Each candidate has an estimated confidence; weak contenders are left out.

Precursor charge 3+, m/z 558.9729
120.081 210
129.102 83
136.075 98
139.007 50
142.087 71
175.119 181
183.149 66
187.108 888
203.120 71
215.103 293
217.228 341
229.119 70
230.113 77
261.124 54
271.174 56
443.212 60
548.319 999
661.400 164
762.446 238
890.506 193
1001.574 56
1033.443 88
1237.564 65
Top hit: DVLDLTQQTLPYLR
Conf.: 0.99
Formula: C75H123N19O24
Bonds covered: 7 of 13
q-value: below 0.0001
Stretches of unproven order: D1-V2, L3-D4, L5-Q7, P11-L13
Fragment matches:
ion	m/z
imm(Y)	136.075
y1+	175.119
a2+	187.108
b2+	215.103
int LD	229.119
int TQ	230.113
int PY	261.124
y2-NH3+	271.174
b4+	443.212
y4+	548.319
y5+	661.400
y6+	762.446
y7+	890.506

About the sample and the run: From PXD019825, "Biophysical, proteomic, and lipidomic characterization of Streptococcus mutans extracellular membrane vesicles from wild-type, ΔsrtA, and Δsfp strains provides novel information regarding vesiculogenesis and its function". Sample origin: Streptococcus mutans serotype C. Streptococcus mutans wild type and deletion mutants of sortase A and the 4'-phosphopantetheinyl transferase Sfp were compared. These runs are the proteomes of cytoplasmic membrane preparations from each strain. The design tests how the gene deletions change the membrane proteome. Sample details: material: cytoplasmic membrane; medium: Terleckyj defined medium; genotype: sfp deletion. The protease used was trypsin. The data come from Q Exactive HF.